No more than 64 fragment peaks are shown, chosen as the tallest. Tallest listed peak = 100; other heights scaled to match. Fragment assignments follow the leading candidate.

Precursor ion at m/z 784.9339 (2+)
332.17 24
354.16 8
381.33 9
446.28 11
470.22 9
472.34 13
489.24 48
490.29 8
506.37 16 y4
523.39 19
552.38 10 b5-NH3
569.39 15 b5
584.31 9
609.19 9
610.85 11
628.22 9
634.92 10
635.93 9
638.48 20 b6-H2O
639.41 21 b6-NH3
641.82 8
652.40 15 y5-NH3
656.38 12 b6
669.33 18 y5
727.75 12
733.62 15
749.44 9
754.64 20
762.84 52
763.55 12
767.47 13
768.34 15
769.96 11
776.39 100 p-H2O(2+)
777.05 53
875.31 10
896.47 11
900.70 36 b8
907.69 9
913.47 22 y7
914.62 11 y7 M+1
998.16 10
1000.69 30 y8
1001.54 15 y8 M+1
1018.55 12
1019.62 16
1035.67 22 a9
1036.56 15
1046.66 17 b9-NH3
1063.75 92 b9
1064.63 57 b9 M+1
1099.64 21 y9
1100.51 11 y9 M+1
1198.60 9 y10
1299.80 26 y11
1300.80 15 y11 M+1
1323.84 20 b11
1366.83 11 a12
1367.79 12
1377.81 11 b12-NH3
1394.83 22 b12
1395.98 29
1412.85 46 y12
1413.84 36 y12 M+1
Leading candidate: RITVVSPFYPYAR
Confidence: confident, 99%
Next best: none
Mass error: +1.4 ppm
Share of listed intensity explained: 58%
Protein match: Ribose-phosphate pyrophosphokinase (prs, U1F756)
Organism: Cutibacterium granulosum
Observed mass: 1567.853 Da
Stretches of unproven order: P7-F8, P10-Y11

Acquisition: The specimen is from Cutibacterium granulosum DSM 20700. For digestion, trypsin was used. The fragmentation method was CID, and the measurements were made on Orbitrap Fusion Lumos. MS2 resolution: low (0.5 m/z tolerance).